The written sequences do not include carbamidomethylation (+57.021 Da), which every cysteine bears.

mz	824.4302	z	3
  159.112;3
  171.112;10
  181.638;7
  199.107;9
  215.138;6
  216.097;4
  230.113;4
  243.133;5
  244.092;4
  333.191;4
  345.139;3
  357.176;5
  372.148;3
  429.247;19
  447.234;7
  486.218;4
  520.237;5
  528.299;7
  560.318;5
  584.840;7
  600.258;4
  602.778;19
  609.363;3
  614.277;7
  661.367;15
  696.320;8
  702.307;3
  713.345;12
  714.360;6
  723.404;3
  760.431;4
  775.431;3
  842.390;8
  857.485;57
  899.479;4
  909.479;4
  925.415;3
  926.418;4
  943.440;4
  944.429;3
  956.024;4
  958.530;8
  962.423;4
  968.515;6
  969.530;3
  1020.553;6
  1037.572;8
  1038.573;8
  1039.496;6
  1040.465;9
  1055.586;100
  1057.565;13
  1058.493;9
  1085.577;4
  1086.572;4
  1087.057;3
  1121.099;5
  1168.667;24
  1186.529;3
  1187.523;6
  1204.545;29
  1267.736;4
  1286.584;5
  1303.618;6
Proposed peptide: IENEQVETNFVLPTPVTLNWK
Match confidence: secure, 99%
Modified residues: none
Chemical formula: C113H175N27O35
Theoretical neutral mass: 2470.2744 Da
Precursor error: -2.3 ppm
Intensity explained: 74%
Bond coverage: 17 of 20
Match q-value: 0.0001
Measured neutral mass: 2470.269 Da
Labelled peaks: 333.19 (y2) | 447.23 (y3) | 560.32 (y4) | 661.37 (y5) | 760.43 (y6) | 857.49 (y7) | 429.25 (y7²⁺) | 958.53 (y8) | 1055.59 (y9) | 528.30 (y9²⁺) | 1168.67 (y10) | 584.84 (y10²⁺) | 1267.74 (y11) | 243.13 (b2) | 357.18 (b3) | 486.22 (b4) | 614.28 (b5) | 713.35 (b6) | 842.39 (b7) | 943.44 (b8) | 1204.55 (b10) | 1303.62 (b11) | 1037.57 (y9-H2O) | 696.32 (b6-NH3) | 925.42 (b8-H2O) | 1186.53 (b10-H2O) | 1187.52 (b10-NH3) | 1286.58 (b11-NH3) | 215.14 (a2) | 171.11 (PT-CO internal) | 199.11 (PT internal) | 216.10 (TN internal) | 244.09 (EN internal) | 345.14 (ETN internal) | 372.15 (NEQ internal) | 609.36 (PTPVTL internal) | 1038.57 (y9-H2O+i)

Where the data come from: The origin of the sample is Saccharomyces cerevisiae. Sample conditions: strain: BY4741; material: isolated vacuoles; genotype: vps35 deletion; time: stationary phase. The proteins underwent trypsin digestion. MS instrument: Orbitrap Eclipse | fragmentation: HCD.